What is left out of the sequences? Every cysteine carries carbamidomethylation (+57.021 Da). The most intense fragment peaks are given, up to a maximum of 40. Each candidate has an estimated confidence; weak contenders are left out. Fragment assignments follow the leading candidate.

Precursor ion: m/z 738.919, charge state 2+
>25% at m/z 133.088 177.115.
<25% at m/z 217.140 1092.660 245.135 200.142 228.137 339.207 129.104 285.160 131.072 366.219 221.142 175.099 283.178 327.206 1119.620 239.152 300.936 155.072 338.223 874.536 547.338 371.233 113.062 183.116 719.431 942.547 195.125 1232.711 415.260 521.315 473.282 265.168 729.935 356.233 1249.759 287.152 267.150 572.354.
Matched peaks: y8 at 874.536; y10 at 1119.620; y11 at 1232.711; b2 at 245.135; a2 at 217.140
Match: MLLNMTELLTVAK (very likely, 90%)
Mods: none
Molecular formula: C65H117N15O19S2
Explained intensity: 12%
Bonds covered: 3 of 12
Taxon: Brochothrix thermosphacta
Neutral mass: 1475.823 Da

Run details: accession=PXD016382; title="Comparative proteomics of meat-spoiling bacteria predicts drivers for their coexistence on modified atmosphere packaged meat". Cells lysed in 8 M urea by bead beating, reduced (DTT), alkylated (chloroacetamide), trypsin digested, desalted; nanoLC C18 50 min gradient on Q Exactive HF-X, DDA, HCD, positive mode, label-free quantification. Recorded for this sample: material: bacterial cells; medium: meat simulation medium; time: exponential growth phase. Digest: trypsin. Mass spectrometer Q Exactive HF-X, fragmentation HCD.